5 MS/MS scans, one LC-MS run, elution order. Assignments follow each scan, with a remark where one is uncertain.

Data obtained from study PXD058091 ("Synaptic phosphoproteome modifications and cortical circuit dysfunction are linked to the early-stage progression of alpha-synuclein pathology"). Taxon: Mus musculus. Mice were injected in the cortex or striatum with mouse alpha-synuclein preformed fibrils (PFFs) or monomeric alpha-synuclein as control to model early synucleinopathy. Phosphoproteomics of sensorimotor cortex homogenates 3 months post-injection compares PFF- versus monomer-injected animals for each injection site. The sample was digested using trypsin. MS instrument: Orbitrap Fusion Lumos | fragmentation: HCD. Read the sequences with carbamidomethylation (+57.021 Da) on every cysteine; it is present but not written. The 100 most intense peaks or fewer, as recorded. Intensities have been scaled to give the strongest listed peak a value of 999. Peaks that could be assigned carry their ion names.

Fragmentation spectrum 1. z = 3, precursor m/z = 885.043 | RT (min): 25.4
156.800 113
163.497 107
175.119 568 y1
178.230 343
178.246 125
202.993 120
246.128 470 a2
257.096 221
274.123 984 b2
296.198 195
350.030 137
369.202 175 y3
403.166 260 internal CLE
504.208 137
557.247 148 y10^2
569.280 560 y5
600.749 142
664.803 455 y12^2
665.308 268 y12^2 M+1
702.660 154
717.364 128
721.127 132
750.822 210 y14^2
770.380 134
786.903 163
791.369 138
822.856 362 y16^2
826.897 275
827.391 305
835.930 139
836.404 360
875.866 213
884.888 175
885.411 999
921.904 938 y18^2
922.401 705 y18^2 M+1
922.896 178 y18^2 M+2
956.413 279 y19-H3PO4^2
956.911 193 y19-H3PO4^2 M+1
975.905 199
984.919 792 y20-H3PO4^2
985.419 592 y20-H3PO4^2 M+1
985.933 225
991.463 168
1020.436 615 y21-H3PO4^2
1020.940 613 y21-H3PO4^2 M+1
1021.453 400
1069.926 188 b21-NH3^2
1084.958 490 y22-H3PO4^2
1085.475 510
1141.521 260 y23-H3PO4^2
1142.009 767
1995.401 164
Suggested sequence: ICLEAGS(ph)PTGSGDQSSRGEDAEGHR
Posterior probability: 99%

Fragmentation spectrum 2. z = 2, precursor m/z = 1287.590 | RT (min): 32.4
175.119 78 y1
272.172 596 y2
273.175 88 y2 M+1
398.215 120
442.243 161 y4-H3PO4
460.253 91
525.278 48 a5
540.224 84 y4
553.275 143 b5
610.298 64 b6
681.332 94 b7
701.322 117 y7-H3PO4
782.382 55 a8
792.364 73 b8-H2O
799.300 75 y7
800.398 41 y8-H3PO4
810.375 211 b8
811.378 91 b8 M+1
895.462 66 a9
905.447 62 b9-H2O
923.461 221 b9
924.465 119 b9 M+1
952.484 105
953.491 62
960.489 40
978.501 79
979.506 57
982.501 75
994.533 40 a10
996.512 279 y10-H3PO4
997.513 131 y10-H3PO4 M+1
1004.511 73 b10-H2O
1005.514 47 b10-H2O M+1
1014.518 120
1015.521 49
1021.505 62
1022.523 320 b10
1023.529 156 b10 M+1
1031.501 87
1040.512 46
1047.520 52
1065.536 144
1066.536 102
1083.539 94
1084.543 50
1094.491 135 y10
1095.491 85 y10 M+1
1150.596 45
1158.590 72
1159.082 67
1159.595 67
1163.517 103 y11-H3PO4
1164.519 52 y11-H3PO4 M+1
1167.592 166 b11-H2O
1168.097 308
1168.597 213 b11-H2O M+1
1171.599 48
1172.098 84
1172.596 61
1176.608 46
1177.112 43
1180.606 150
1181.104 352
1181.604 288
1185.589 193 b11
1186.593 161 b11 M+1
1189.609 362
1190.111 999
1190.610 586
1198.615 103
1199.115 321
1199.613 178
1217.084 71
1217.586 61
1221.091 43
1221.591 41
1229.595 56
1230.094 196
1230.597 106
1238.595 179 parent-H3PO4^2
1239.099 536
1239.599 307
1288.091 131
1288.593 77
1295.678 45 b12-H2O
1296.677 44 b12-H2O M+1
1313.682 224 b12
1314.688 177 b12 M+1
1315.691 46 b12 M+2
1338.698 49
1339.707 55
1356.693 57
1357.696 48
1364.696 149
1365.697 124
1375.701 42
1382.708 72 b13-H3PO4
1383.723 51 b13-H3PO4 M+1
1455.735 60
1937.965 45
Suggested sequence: AKTDHGAEIVYKS(ph)PVVSGDTS(ph)PR
Posterior probability: 98%

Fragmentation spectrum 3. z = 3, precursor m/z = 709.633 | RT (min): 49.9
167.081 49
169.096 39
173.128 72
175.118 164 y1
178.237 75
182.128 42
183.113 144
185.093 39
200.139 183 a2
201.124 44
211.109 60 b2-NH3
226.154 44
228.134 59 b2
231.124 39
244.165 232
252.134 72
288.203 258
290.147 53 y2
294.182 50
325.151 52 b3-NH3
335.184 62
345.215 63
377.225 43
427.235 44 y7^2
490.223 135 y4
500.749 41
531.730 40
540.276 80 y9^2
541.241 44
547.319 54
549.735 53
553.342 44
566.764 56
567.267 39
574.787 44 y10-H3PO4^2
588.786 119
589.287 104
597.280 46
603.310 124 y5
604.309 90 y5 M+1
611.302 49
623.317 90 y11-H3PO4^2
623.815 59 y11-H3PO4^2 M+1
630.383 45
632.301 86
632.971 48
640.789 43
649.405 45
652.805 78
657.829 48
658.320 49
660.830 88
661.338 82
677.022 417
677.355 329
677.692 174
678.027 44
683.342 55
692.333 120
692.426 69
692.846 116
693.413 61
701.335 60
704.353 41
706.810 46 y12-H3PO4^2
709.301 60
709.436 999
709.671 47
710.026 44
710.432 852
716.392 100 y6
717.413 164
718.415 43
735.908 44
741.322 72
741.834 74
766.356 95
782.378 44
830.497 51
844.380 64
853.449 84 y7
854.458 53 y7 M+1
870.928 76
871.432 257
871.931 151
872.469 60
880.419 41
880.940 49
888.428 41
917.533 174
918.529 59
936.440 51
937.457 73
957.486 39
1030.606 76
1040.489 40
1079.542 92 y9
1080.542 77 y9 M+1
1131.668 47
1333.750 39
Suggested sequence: QVNSTSS(ph)PS(ph)PEHLLAEDR
Posterior probability: 90%

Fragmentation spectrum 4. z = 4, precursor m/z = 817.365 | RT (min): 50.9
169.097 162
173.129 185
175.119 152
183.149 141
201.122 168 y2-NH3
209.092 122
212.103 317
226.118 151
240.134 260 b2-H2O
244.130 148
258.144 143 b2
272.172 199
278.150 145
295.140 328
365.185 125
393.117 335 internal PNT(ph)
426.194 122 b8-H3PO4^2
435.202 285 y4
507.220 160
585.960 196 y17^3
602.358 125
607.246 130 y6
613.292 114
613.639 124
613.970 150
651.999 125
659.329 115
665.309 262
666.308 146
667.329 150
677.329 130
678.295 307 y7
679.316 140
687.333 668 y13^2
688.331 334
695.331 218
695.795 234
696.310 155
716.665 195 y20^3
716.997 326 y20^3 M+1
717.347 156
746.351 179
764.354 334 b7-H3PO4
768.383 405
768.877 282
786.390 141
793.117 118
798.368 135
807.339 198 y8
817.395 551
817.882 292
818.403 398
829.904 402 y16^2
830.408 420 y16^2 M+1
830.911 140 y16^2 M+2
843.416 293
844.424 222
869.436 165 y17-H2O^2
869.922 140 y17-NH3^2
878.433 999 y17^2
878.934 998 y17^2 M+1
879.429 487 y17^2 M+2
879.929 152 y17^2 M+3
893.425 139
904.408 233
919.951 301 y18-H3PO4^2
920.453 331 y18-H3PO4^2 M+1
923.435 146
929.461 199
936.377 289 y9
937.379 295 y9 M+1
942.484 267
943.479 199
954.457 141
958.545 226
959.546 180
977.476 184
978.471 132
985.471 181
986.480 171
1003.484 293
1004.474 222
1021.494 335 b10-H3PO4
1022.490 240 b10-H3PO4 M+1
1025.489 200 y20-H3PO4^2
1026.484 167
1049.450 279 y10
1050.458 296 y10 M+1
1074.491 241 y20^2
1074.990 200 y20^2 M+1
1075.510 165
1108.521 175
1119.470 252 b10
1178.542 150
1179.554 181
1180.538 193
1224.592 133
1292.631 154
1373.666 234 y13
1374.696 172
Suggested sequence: EKS(ph)PPDQSAVPNT(ph)PPSTPVKLEEAGDGCAK
Posterior probability: 70%
Alternatives: EKSPPDQS(ph)AVPNT(ph)PPSTPVKLEEAGDGCAK (prob. 25%)
Localization is not certain.

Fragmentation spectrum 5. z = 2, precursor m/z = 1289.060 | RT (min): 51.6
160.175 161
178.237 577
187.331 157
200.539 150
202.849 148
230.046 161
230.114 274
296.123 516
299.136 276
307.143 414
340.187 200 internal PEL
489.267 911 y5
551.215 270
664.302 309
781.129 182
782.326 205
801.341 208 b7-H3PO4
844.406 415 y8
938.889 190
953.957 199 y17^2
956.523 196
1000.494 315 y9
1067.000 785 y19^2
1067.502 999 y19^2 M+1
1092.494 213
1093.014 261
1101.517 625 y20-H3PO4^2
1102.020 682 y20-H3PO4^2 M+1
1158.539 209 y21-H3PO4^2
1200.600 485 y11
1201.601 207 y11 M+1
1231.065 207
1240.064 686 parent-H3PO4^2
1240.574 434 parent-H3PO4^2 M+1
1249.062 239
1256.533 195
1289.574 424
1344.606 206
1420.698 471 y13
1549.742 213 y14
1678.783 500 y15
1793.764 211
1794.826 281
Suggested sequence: YNS(ph)PELDEEGYSIRPEEPGSTK
Posterior probability: 99%